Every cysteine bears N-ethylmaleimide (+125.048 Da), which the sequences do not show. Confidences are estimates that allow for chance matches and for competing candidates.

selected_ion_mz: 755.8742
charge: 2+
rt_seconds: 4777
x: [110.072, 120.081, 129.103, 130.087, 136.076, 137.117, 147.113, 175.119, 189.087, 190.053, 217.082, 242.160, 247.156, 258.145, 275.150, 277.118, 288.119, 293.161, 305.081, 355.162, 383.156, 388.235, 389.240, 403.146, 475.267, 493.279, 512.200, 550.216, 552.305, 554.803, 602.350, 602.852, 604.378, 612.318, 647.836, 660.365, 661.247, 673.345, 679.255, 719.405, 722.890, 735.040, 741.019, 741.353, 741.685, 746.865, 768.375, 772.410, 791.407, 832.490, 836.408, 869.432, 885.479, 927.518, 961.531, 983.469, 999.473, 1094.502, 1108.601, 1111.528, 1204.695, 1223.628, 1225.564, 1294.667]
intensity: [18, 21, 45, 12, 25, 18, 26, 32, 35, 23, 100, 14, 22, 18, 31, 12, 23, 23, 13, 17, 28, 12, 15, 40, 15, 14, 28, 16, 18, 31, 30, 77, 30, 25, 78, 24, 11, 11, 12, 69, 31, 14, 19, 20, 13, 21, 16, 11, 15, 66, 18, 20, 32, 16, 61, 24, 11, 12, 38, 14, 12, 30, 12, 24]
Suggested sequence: SEADFEIDTSKLR
Reliability: confident
Modifications: none
Molecular formula: C64H103N17O25
Monoisotopic mass: 1509.7311 Da
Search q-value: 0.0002
Order taken from the database: S1-E2, T9-L12
Ions assigned: 120.081 = imm(F); 175.119 = y1+; 189.087 = a2+; 217.082 = b2+; 277.118 = internal FE; 288.119 = b3+; 403.146 = b4+; 550.216 = b5+; 554.803 = y9++; 604.378 = y5+; 612.318 = y10++; 647.836 = y11++; 661.247 = b6-H2O+; 679.255 = b6+; 719.405 = y6+; 746.865 = p-H2O++; 832.490 = y7+; 961.531 = y8+; 1108.601 = y9+; 1223.628 = y10+; 1294.667 = y11+

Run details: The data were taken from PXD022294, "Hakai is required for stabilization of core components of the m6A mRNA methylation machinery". Taxonomy: Drosophila melanogaster. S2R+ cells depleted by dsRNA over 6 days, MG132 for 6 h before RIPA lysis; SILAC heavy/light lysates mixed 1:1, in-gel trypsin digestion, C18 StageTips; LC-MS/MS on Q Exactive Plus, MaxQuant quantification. The sample: strain: S2R+; material: cells; silac mix: Hakai knockdown (heavy) vs lacZ control knockdown (light), forward. Digestion: trypsin. The peptide ions were fragmented by HCD; the mass spectrometer was Q Exactive Plus.